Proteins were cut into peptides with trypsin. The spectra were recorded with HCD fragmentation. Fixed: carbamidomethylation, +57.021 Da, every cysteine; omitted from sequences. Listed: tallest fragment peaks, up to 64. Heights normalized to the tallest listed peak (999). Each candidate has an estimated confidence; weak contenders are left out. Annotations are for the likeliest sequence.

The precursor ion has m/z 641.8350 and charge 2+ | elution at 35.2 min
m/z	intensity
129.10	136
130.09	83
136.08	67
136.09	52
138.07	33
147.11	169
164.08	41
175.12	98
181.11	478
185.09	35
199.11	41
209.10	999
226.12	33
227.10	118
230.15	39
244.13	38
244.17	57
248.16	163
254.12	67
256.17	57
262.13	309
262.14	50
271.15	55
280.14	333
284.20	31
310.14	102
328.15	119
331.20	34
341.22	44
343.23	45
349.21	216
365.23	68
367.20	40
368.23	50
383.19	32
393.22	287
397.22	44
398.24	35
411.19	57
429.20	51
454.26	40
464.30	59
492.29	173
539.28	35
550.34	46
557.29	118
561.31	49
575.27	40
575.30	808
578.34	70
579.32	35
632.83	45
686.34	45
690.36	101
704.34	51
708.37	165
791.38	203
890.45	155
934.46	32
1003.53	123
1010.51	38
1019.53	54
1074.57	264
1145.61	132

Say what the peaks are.
209.10,b2
575.30,y5
181.11,a2
280.14,b3
262.13,b3-H2O
393.22,b4
1074.57,y10
349.21,y3
791.38,y7
492.29,b5
147.11,y1
708.37,b7
248.16,y2
890.45,y8
129.10,y1-H2O
1145.61,y11
1003.53,y9
328.15,internal-PET
227.10,internal-Q[Deamidated]P
557.29,y5-H2O
310.14,internal-PET-H2O
690.36,b7-H2O
130.09,y1-NH3
365.23,a4
464.30,a5
256.17,internal-AAL
429.20,internal-PETT
704.34,y6
561.31,b6-H2O
686.34,y6-H2O
632.83,precursor-H2O++
199.11,internal-Q[Deamidated]P-CO
230.15,y2-H2O
331.20,y3-H2O
934.46,b9
284.20,internal-ALV

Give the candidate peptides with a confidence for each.
HAALVSQ[Deamidated]PETTK
Confidence in the match: high, 99%
Other candidates: n/a

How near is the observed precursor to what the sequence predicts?
The calculated value is m/z 641.8355, and the resulting error is -0.8 ppm.

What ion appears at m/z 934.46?
mz=934.46; ion=b9; description=the first 9 residues (HAALVSQPE), charge 1+